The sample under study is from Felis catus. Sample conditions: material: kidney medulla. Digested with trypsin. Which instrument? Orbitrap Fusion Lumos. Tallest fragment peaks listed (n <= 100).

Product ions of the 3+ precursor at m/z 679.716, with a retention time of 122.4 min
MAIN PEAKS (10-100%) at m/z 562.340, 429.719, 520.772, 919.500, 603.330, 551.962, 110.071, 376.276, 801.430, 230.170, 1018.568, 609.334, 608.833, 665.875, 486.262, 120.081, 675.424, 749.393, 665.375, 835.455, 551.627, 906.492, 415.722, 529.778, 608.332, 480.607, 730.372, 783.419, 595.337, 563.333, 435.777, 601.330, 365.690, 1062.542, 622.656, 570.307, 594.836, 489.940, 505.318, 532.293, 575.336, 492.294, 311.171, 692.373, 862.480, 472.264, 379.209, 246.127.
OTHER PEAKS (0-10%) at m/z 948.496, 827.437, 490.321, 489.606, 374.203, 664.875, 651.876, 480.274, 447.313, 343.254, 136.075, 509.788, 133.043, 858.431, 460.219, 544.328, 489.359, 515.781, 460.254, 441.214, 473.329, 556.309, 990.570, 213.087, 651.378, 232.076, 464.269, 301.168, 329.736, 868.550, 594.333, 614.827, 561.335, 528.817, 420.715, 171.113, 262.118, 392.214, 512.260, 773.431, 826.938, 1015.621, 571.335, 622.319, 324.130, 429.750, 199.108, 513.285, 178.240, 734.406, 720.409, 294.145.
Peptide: VAHALAEGLGVIAC(cam)IGEK(tmt)
Estimated confidence: high
Modified residues: carbamidomethylation on C14 and a TMT 6/10/11-plex tag on K18; Calculated monoisotopic mass: 2036.1291 Da; Intensity explained: 33%; Bonds covered: 15 of 17; Order not fixed by the main ion series: V1-A2, H3-A4
Matched peaks:
m/z 110.071: immonium H
m/z 133.043: immonium C(cam)
m/z 171.113: b2
m/z 230.170: cleaved tag
m/z 376.276: y1
m/z 379.209: b4
m/z 460.254: b10²⁺
m/z 492.294: b5
m/z 505.318: y2
m/z 509.788: b11²⁺
m/z 544.328: y3-H2O
m/z 562.340: y3
m/z 563.333: b6
m/z 664.875: y11-NH3²⁺
m/z 675.424: y4
m/z 692.373: b7
m/z 749.393: b8
m/z 773.431: y13²⁺
m/z 835.455: y5
m/z 862.480: b9
m/z 906.492: y6
m/z 919.500: b10
m/z 990.570: a11
m/z 1018.568: b11